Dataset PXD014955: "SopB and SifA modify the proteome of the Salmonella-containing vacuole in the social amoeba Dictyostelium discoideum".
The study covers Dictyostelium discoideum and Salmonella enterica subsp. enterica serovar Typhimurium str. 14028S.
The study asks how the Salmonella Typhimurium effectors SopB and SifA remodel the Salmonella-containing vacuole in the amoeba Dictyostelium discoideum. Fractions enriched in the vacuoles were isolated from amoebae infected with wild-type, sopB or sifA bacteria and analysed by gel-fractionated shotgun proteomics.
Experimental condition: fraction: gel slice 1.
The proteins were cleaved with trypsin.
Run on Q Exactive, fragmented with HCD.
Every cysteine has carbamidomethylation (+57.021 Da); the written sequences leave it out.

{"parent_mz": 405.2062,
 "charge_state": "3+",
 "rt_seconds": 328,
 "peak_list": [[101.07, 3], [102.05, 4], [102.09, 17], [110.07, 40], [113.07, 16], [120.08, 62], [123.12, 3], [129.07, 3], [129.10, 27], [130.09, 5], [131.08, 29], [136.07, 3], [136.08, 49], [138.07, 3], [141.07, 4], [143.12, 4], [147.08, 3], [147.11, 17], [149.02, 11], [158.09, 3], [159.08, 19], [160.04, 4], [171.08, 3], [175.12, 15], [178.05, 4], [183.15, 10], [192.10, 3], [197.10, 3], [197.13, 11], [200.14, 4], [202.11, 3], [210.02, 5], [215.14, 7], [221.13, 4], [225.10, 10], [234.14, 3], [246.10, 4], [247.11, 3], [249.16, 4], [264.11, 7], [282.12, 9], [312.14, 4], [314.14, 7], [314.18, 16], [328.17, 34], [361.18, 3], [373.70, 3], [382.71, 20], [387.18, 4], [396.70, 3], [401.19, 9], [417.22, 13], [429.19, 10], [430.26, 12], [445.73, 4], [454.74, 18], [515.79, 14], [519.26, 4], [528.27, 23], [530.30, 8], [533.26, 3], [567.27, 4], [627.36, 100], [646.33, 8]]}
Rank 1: GTFGSHPINQR - very strong
Precursor mass error: -2.6 ppm | Explained intensity: 55% | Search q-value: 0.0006 | Measured neutral mass: 1212.597 Da | Order taken from the database: G1-T2, G4-S5, N9-Q10
Annotated peaks: 101.07 -> imm(Q), 110.07 -> imm(H), 120.08 -> imm(F), 131.08 -> a2, 141.07 -> b2-H2O, 158.09 -> y1-NH3, 159.08 -> b2, 175.12 -> y1, 197.10 -> int SH-CO, 225.10 -> int SH, 264.11 -> int GSH-H2O, 282.12 -> int GSH, 314.18 -> y5²⁺, 382.71 -> y6²⁺, 417.22 -> y3, 429.19 -> int FGSH, 445.73 -> y8-H2O²⁺, 454.74 -> y8²⁺, 519.26 -> y9-H2O²⁺, 528.27 -> y9²⁺, 530.30 -> y4, 627.36 -> y5